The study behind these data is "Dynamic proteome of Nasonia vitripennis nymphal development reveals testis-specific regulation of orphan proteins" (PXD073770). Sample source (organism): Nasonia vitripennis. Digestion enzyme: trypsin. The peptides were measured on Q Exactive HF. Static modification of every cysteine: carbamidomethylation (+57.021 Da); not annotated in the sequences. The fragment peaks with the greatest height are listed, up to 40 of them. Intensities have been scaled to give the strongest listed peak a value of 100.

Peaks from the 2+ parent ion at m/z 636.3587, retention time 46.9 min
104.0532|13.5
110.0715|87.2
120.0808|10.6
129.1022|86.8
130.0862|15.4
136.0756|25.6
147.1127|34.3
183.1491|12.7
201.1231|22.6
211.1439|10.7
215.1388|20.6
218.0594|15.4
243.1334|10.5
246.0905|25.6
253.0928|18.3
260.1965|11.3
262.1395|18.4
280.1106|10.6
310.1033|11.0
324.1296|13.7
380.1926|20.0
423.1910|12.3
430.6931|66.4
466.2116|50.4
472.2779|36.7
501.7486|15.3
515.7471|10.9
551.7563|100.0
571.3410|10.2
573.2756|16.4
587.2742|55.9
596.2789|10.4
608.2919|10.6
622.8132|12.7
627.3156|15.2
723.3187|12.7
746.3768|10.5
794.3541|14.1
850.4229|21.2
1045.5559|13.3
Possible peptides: {"MNVDKIVPIDK": 0.90}
PTMs: none; Calculated mass: 1270.6955 Da; Cleavages seen: 5 of 10; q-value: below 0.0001; Source protein: Microtubule-associated protein RP/EB family member 1 (100116194, A0A7M7HB47); Taxon: Nasonia vitripennis; Observed mass: 1270.703 Da
Fragment matches: 129.1022 (y(1)-H2O) | 472.2779 (y(4)) | 147.1127 (y(1)) | 246.0905 (b(2)) | 262.1395 (y(2)) | 130.0862 (y(1)-NH3) | 104.0532 (imm(M)) | 571.3410 (y(5))